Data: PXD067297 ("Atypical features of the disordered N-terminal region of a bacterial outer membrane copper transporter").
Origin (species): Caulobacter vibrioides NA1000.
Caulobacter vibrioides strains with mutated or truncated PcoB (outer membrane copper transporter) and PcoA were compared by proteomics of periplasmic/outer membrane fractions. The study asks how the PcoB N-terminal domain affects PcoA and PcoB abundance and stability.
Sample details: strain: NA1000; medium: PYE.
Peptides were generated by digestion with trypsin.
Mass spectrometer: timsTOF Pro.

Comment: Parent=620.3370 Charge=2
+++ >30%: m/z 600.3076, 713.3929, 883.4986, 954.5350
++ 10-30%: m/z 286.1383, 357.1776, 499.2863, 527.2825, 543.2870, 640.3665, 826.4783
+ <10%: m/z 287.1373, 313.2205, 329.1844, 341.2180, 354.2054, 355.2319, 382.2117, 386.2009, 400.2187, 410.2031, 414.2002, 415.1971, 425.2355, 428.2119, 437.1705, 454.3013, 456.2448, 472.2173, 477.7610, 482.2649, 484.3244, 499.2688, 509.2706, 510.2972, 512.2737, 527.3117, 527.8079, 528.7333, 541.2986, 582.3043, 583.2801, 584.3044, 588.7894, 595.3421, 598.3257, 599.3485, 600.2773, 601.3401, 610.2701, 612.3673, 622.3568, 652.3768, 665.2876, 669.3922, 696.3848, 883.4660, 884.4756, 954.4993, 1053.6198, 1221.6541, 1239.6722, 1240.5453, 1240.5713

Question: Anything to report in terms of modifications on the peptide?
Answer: The answer is no.

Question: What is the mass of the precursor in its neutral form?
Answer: (m/z − 1.00728) × 2 = 1238.659 Da.

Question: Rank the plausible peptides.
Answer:
* GEVAGLLGPNGAGK 99%

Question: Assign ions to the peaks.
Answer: 286.1383 b3 | 329.1844 a4 | 341.2180 internal VAGL | 355.2319 internal AGLL | 357.1776 b4 | 382.2117 internal LGPN | 386.2009 a5 | 414.2002 b5 | 499.2863 a6 | 509.2706 b6-H2O | 527.2825 b6 | 527.3117 y12^2+ | 543.2870 y6 | 583.2801 y7-NH3 | 600.3076 y7 | 612.3673 a7 | 622.3568 b7-H2O | 640.3665 b7 | 713.3929 y8 | 826.4783 y9 | 883.4986 y10 | 954.5350 y11 | 1053.6198 y12 | 1239.6722 prec